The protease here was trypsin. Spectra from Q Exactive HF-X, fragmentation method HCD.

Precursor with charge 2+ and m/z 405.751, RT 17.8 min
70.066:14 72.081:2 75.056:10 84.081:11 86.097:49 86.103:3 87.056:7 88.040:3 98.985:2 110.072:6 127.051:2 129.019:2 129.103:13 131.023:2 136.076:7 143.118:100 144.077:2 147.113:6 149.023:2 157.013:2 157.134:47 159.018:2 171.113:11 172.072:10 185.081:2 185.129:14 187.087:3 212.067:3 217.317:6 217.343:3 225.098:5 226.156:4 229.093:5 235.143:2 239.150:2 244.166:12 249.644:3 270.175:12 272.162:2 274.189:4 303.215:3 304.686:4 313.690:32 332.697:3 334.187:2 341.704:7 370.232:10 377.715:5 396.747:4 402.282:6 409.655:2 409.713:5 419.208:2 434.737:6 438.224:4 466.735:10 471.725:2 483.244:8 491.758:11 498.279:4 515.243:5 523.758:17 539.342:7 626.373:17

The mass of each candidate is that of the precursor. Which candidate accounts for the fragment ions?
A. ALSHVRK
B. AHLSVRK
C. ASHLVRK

ALSHVRK (A). Ion matches (b and y): 11 for A, 5 for B and 5 for C.

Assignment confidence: confident
Annotated peaks:
- imm L/I, 86.097
- a2, 157.134
- y5^2, 313.690
- y5, 626.373
- b2, 185.129
- y1-18, 129.103
- y4^2, 270.175
- a3, 244.166
- imm K-17, 84.081
- y6^2, 370.232
- y4, 539.342
- y1, 147.113
- imm H, 110.072
- y3, 402.282
- int(SH), 225.098
- p-18^2, 396.747
- y5-18^2, 304.686
- y2, 303.215
- b6^2, 332.697
- b3, 272.162
- imm V, 72.081